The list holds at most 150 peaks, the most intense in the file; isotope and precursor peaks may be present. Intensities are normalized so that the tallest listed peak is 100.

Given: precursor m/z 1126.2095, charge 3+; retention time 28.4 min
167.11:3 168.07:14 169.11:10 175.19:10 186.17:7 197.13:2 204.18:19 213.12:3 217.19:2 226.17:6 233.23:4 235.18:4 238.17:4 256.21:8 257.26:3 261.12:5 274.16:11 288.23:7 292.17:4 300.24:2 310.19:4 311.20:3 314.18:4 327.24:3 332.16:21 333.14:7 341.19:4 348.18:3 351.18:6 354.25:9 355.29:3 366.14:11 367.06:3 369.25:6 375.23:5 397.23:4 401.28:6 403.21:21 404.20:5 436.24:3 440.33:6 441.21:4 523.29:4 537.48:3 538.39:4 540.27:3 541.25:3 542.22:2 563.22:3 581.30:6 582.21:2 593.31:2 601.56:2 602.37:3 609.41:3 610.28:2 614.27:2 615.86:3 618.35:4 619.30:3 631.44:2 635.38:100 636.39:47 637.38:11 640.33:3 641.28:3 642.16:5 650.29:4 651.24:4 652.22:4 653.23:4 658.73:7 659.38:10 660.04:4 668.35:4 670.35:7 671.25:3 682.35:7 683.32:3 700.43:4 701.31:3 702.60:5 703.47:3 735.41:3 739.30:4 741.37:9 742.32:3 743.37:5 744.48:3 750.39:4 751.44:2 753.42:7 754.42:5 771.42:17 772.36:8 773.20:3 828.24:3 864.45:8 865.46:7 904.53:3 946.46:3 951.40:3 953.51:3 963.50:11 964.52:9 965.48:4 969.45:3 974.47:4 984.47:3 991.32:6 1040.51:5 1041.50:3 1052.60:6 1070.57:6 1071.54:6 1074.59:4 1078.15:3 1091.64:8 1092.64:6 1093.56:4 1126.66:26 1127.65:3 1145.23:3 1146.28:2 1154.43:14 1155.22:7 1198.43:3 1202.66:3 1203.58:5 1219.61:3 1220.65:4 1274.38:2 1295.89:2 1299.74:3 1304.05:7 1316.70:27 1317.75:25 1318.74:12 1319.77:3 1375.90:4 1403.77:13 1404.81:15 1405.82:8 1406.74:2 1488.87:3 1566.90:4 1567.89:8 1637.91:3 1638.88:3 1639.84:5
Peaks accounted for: 175.19 y1; 288.23 y2; 314.18 b3-H2O; 332.16 b3; 401.28 y3; 403.21 b4; 404.20 b4 13C; 538.39 y4; 635.38 y5; 636.39 y5 13C; 640.33 b7-H2O; 750.39 y6; 751.44 y6 13C; 771.42 b8; 772.36 b8 13C; 864.45 y7; 963.50 y8; 1070.57 b11; 1074.59 y9-NH3; 1091.64 y9; 1092.64 y9 13C; 1154.43 y21 2+; 1202.66 y10-NH3; 1219.61 y10; 1299.74 y11-NH3; 1316.70 y11; 1317.75 y11 13C; 1403.77 y12; 1566.90 y13; 1637.91 y14; 1638.88 y14 13C
Candidate peptides:
  APYAPGTLPDSPPDSGSEAYSPQQVNDPHLLR, probability 95%
Elemental formula: C148H222N40O51; Share of listed intensity explained: 41%; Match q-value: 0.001; Protein: Myelin regulatory factor (Myrf, Q3UR85); Location: 128-159; Protein's organism: Mus musculus; Stretches of unproven order: A1-Y3, P5-L8, P9-S11, P12-E18

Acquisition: Sampled organism(s): Mus musculus. Sample details: material: pancreatic cancer cells; genotype: wild type (parental); extract: cell surface biotinylation enrichment. The digest was prepared with trypsin. Fragmentation was carried out by HCD, with Orbitrap Fusion Lumos as the instrument. Expect fragment mass errors of up to 0.5 m/z.